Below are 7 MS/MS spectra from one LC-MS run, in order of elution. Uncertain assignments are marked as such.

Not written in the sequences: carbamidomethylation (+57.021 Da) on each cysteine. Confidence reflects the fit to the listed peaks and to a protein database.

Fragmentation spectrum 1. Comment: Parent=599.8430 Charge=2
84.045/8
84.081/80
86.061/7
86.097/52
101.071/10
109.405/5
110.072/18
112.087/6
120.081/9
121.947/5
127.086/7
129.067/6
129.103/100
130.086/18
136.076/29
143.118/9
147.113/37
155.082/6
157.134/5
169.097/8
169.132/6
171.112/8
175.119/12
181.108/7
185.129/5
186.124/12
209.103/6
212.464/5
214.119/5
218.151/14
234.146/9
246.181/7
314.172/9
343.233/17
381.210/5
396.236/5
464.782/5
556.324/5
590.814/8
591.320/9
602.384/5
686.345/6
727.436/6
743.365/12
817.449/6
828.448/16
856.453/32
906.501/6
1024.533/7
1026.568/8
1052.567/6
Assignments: 147.113 is y1 | 246.181 is y2 | 343.233 is y3 | 686.345 is b6 | 743.365 is b7 | 856.453 is b8 | 1052.567 is b10 | 129.103 is y1-H2O | 130.086 is y1-NH3 | 84.045 is imm E-H2O | 84.081 is imm K-NH3 | 86.097 is imm L/I | 112.087 is imm R-NH3
What it could be:
  RVEEATGLPVK 0.90
Modified residues: none
Elemental formula: C52H91N15O17
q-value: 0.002
Observed mass: 1197.671 Da

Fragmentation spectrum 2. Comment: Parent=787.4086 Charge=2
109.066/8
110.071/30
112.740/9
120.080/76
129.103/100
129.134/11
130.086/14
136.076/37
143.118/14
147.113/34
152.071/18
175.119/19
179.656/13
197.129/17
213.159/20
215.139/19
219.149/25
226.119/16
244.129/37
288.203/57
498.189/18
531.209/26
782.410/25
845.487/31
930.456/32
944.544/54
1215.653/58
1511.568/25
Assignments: 175.119 is y1 | 288.203 is y2 | 845.487 is y7 | 944.544 is y8 | 1215.653 is y11 | 531.209 is b5
What it could be:
  DDKGDVVLVTEDIR 0.90
Modified residues: none
Elemental formula: C66H112N18O26
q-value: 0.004
Observed mass: 1572.803 Da

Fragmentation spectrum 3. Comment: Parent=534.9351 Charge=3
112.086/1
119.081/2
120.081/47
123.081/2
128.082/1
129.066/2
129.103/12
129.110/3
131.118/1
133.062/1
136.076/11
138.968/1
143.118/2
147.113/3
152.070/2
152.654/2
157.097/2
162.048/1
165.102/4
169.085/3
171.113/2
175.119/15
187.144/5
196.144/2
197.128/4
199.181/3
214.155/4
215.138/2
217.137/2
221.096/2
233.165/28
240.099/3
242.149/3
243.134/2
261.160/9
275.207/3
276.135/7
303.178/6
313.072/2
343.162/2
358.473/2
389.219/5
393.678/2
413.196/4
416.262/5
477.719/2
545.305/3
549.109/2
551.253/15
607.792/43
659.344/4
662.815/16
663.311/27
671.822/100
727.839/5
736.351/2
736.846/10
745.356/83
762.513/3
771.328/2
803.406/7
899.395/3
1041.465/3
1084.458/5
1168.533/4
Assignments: nothing assigned
What it could be: none found
Observed mass: 1601.783 Da

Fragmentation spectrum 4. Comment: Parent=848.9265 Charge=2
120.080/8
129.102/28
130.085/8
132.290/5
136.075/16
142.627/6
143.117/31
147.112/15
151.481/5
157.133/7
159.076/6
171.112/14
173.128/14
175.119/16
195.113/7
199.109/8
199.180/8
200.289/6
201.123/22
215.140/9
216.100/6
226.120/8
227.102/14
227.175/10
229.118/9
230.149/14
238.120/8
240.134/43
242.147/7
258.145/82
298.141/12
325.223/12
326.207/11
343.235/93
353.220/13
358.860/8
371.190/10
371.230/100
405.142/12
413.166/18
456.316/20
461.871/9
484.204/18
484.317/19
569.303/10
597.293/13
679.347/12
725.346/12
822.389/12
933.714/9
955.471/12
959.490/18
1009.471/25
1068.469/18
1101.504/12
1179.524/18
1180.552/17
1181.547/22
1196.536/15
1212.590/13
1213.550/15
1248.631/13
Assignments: nothing assigned
What it could be: unassigned
Observed mass: 1695.838 Da

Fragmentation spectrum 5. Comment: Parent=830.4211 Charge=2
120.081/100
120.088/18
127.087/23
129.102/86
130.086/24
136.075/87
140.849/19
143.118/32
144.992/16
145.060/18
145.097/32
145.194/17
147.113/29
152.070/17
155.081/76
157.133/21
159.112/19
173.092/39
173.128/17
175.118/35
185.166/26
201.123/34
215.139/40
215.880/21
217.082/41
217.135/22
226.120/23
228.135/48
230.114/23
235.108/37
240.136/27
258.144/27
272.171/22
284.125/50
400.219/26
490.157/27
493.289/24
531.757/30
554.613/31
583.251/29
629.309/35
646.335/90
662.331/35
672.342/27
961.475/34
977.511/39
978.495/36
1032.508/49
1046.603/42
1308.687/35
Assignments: nothing assigned
What it could be: unidentified
Observed mass: 1658.828 Da

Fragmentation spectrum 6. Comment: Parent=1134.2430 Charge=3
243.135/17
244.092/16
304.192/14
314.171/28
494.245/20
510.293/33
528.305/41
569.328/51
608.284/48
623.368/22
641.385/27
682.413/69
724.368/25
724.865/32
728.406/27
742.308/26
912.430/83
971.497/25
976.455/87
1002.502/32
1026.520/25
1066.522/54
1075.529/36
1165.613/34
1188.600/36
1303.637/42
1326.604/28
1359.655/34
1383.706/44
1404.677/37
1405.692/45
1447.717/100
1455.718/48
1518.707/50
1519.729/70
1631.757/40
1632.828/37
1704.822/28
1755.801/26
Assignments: nothing assigned
What it could be: unassigned
Observed mass: 3399.707 Da

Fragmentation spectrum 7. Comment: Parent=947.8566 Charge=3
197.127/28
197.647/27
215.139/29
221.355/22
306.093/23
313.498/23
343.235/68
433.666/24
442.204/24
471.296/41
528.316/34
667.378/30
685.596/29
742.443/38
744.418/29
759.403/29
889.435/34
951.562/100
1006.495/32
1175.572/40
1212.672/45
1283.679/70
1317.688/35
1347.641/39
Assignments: 343.235 is y3 | 471.296 is y4 | 742.443 is y7 | 1212.672 is y11 | 1283.679 is y12 | 951.562 is b9 | 197.127 is internal PV | 215.139 is internal TI
What it could be:
  AAIRPDTILITVM(ox)FANNEIGTIQPVK 0.60
Observed mass: 2840.548 Da

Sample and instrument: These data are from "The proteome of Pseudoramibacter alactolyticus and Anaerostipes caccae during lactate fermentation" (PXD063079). The study's record names Anaerostipes caccae and Pseudoramibacter alactolyticus. Experimental condition: material: cells; time: mid-exponential phase. The sample was digested using trypsin. Fragmentation: HCD; instrument: Q Exactive.